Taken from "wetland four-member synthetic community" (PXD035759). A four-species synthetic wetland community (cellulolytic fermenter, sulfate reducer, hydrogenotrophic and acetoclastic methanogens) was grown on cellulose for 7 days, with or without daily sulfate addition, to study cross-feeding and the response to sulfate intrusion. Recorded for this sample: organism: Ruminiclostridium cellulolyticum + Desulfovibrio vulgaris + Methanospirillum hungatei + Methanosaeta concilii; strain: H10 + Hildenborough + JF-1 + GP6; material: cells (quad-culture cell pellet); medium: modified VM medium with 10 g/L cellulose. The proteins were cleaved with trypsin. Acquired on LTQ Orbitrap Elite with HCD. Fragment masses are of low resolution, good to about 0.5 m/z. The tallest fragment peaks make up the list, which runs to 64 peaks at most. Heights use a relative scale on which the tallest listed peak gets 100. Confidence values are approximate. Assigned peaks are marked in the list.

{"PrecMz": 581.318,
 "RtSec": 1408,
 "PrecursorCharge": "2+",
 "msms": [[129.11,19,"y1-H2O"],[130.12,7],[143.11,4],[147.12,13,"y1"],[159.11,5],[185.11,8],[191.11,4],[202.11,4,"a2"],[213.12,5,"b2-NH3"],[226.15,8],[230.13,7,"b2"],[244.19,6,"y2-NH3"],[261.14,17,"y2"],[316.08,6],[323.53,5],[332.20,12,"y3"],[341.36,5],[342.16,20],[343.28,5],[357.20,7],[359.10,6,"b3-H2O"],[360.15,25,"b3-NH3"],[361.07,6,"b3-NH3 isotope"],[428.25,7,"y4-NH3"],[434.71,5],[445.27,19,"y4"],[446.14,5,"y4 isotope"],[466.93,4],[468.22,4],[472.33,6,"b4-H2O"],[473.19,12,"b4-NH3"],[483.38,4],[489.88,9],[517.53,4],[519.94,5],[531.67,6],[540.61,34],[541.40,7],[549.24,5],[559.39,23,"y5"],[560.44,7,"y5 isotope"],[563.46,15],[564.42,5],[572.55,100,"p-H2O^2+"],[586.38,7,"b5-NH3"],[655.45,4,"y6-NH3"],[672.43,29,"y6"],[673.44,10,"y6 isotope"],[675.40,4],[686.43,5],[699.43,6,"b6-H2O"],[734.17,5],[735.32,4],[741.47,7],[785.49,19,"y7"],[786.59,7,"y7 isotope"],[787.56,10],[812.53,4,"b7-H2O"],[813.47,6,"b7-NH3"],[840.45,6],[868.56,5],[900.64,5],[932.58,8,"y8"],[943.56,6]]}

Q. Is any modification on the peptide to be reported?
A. Yes (oxidation on M3).

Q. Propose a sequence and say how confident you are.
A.
- QTM(ox)ILNIANK (0.99)

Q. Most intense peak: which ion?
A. For m/z 572.55, the assignment is p-H2O^2+: the whole peptide after loss of water.

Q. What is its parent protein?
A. cellulase (Ccel_0755, B8I7X6, Ruminiclostridium cellulolyticum), residues 467 to 476.

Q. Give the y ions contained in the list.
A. y1, y2, y3, y4, y5, y6, y7 and y8.